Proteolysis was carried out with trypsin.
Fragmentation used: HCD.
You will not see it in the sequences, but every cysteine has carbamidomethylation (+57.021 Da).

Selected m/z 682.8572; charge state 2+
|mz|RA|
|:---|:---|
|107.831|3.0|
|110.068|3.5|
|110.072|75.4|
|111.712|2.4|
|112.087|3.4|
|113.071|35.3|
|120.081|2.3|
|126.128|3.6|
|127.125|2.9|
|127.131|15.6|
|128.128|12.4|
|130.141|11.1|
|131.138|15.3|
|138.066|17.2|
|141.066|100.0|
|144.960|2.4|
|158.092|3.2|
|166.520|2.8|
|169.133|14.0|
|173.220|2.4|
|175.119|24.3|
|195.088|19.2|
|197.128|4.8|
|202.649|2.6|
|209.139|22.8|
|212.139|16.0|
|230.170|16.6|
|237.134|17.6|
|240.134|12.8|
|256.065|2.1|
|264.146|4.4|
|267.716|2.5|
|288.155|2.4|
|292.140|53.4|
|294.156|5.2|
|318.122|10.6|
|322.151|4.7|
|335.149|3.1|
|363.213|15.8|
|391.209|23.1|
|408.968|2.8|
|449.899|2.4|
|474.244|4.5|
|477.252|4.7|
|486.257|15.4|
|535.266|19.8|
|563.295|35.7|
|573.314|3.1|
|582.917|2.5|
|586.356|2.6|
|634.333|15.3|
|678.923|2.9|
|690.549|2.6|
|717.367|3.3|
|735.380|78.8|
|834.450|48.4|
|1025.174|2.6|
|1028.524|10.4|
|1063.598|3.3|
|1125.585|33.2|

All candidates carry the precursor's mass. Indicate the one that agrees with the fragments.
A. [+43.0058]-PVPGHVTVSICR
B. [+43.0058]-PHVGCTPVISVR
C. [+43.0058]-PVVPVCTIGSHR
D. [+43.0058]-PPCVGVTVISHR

A. Number of matched b and y ions: 12 for A, 2 for B, 5 for C and 2 for D.

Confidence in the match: 99%
Fragment ions: 110.072 is imm. H | 112.087 is imm. R-17 | 113.071 is a1 | 141.066 is b1 | 158.092 is y1-17 | 169.133 is int VP-28 | 175.119 is y1 | 195.088 is int GH | 197.128 is int VP | 209.139 is int HV-28 | 212.139 is a2 | 237.134 is int HV | 240.134 is b2 | 288.155 is int TVS | 292.140 is int PGH | 294.156 is int GHV | 318.122 is y2-17 | 335.149 is y2 | 391.209 is int VPGH | 477.252 is y8-18^2+ | 486.257 is y8^2+ | 535.266 is y4 | 563.295 is y10^2+ | 634.333 is y5 | 717.367 is y6-18 | 735.380 is y6 | 834.450 is y7 | 1028.524 is y9 | 1125.585 is y10